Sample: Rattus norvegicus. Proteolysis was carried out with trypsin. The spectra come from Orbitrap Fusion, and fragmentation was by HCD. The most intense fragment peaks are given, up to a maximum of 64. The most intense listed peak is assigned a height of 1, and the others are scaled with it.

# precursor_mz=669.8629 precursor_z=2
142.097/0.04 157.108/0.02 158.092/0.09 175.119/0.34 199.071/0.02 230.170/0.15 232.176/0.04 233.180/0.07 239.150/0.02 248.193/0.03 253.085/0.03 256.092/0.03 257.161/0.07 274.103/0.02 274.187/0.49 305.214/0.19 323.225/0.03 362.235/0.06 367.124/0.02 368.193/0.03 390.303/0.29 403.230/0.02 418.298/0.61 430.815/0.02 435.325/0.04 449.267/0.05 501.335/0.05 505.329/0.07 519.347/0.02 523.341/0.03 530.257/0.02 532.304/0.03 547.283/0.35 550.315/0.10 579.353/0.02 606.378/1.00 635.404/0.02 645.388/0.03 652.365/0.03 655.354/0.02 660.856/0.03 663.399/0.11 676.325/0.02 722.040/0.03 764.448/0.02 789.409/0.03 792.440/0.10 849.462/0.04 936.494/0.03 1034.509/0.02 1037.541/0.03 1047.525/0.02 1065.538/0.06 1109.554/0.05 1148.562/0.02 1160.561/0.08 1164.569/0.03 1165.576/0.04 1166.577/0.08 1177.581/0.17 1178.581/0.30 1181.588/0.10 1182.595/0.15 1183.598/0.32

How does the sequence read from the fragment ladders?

The precursor, m/z 669.8629 with charge state 2+, has neutral mass 1337.711 Da.

y series, reading in from the C-terminus, initial value water plus a proton (19.018):
y1 175.119: +156.101 = R
y2 274.187: +99.068 = V
y3 403.230: +129.043 = E
y5 547.283: +144.053 = perhaps G + S (order unknown)
y6 676.325: +129.042 = E
y7 789.409: +113.084 = L/I
Beyond the last y ion, up to the whole peptide (MH+): 549.31 = perhaps M + N, after taking off the terminal +304.21 (order unknown)

b series, N-terminal end first, starting from the mass of a proton (1.007):
b1 362.235: +361.228 = G with the terminal +304.21
b2 449.267: +87.032 = S
b3 550.315: +101.048 = T
b4 663.399: +113.084 = L/I
b5 792.440: +129.041 = E
b6 849.462: +57.022 = G
b7 936.494: +87.032 = S
b8 1065.538: +129.044 = E
MH+ minus water minus the last b ion: 255.17 = perhaps R + V (order unknown)

The peptide assignment is (+304.21)-GSTLEGSEVR, for which the calculated mass is 1337.711 Da. The steps do not tell L from I, so the letters chosen there are not shown by the ladders.

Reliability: 99%
Identified fragments:
* 175.119 = y1
* 274.187 = y2
* 403.230 = y3
* 547.283 = y5
* 676.325 = y6
* 789.409 = y7
* 362.235 = b1
* 449.267 = b2
* 550.315 = b3
* 663.399 = b4
* 792.440 = b5
* 849.462 = b6
* 936.494 = b7
* 1065.538 = b8
* 157.108 = y1-H2O
* 158.092 = y1-NH3
* 257.161 = y2-NH3
* 530.257 = y5-NH3
* 532.304 = b3-H2O
* 645.388 = b4-H2O
* 1047.525 = b8-H2O
* 635.404 = a4
* 764.448 = a5
* 1037.541 = a8
* 660.856 = precursor-H2O²⁺
* 256.092 = internal EGS-H2O
* 274.103 = internal EGS
* 305.214 = whole tag